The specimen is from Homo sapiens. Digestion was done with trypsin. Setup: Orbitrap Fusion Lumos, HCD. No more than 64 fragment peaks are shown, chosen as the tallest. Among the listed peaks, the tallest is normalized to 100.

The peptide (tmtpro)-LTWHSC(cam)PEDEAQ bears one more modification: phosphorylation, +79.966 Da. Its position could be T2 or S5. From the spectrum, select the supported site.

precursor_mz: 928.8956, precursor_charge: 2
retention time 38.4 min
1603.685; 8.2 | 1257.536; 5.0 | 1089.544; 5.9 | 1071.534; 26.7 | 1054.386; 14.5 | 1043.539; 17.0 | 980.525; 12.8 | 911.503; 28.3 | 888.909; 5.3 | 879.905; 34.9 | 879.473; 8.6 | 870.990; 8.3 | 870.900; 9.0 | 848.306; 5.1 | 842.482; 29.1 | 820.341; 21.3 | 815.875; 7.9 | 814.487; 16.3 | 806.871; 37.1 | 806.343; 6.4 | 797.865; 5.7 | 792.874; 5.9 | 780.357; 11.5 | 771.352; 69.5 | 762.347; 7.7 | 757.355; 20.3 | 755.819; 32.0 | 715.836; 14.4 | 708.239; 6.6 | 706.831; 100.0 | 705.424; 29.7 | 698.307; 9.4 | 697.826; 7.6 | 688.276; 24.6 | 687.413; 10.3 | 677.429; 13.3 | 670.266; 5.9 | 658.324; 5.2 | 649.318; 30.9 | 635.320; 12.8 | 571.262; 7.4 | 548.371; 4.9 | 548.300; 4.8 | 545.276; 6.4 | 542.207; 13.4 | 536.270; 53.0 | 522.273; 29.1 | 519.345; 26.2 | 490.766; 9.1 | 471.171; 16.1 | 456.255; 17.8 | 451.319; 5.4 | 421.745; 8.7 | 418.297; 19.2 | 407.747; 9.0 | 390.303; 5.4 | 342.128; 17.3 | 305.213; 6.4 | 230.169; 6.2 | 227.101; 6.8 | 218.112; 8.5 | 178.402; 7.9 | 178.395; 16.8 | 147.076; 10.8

So it is S5: (tmtpro)-LTWHS(ph)C(cam)PEDEAQ. Supporting ion data: b2 at 519.345, b3 at 705.424 and b4 at 842.482. Fit: S5, not T2.

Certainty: almost certain
Annotation: 147.076 [y1] | 218.112 [y2] | 227.101 [PE internal] | 305.213 [cleaved tag] | 342.128 [PED internal] | 390.303 [a1] | 418.297 [b1] | 471.171 [PEDE internal] | 519.345 [b2] | 536.270 [b6-H3PO4++] | 542.207 [PEDEA internal] | 649.318 [b8-H3PO4++] | 670.266 [y6-H2O] | 677.429 [a3] | 687.413 [b3-H2O] | 688.276 [y6] | 698.307 [b8++] | 705.424 [b3] | 706.831 [b9-H3PO4++] | 755.819 [b9++] | 771.352 [b10-H3PO4++] | 806.871 [b11-H3PO4++] | 814.487 [a4] | 820.341 [b10++] | 842.482 [b4] | 848.306 [y7] | 879.905 [parent-H3PO4++] | 911.503 [b5-H3PO4] | 1054.386 [y9-H3PO4] | 1071.534 [b6-H3PO4]